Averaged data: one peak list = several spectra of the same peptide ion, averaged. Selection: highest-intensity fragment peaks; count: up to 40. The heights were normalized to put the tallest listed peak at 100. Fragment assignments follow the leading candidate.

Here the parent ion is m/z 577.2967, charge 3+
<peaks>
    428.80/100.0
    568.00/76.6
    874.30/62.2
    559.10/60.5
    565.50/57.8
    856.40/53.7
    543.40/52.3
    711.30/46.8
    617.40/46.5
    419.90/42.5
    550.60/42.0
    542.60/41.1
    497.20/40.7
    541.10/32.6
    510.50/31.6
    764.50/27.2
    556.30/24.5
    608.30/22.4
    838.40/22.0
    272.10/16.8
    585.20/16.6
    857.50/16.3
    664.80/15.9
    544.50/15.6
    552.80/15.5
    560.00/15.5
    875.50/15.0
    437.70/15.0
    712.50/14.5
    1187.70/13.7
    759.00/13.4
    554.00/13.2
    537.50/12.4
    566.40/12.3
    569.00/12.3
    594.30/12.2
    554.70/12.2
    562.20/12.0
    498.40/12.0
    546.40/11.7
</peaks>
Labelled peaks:
272.10	y6++
428.80	y9++
437.70	b9++
497.20	b6
498.40	b6 isotope
510.50	y10++
543.40	y6
544.50	y6 isotope
585.20	b12-H2O++
594.30	b12++ or b7-H2O
608.30	y12-H2O++
617.40	y12++
664.80	y13-H2O++
711.30	b8
856.40	y9
857.50	y9 isotope
874.30	b9
1187.70	b12
Candidate: IAGAAIDVYPSEPAGNGK
Match confidence: 90%
Calculated monoisotopic mass: 1728.8683 Da | Share of listed intensity explained: 50% | Protein: Putative D-3-phosphoglycerate dehydrogenase (SPCC364.07, P87228) | Position in protein: 302-319 | Taxon: Schizosaccharomyces pombe

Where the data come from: The sample is from Schizosaccharomyces pombe. Which fragmentation method? CID. Fragments were measured at unit resolution, so match them within 0.5 m/z.